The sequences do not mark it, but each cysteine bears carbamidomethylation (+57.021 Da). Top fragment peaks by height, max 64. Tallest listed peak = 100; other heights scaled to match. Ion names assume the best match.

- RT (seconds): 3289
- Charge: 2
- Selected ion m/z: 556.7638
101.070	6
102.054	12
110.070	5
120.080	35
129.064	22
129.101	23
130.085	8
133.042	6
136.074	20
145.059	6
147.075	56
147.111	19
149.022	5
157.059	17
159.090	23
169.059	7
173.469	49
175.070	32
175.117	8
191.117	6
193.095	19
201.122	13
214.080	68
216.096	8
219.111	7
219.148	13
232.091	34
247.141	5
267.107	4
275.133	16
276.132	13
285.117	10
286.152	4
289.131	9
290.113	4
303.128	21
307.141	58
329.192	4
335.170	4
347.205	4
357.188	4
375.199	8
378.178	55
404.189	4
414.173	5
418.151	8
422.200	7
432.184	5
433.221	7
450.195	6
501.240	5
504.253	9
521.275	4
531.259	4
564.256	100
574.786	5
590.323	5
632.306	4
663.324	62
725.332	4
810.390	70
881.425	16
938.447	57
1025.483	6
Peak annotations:
147.111,y1
307.141,y2
378.178,y3
564.256,y4
663.324,y5
810.390,y6
881.425,y7
938.447,y8
1025.483,y9
175.070,b2
232.091,b3
303.128,b4
450.195,b5
129.101,y1-H2O
130.085,y1-NH3
289.131,y2-H2O
290.113,y2-NH3
157.059,b2-H2O
214.080,b3-H2O
285.117,b4-H2O
432.184,b5-H2O
147.075,a2
275.133,a4
422.200,a5
101.070,int GA-CO
129.064,int GA
145.059,int SG
191.117,int AF-CO
216.096,int SGA
219.111,int AF
219.148,int FV-CO
247.141,int FV
276.132,int GAF
286.152,int VW
357.188,int VWA
375.199,int GAFV
418.151,int WAC
433.221,int FVW
504.253,int AFVW
120.080,immonium F
133.042,immonium C(cam)
159.090,immonium W
First choice: SSGAFVWACK
Chance of being right: 99%
Runners-up: nothing close
Formula: C50H73N13O14S; Calculated monoisotopic mass: 1111.5121 Da; Precursor error: +0.9 ppm; Cleavages seen: 9 of 9; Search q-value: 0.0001; Protein's organism: Labeo rohita; Order taken from the database: none

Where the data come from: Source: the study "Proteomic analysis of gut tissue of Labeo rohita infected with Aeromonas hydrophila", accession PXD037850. Taxonomy: Labeo rohita. Sample conditions: material: intestine tissue; treatment: vehicle (PBS injection); time: 48 hours post infection. Proteolysis was carried out with trypsin. The measurements used Orbitrap Fusion as the mass spectrometer and HCD for fragmentation.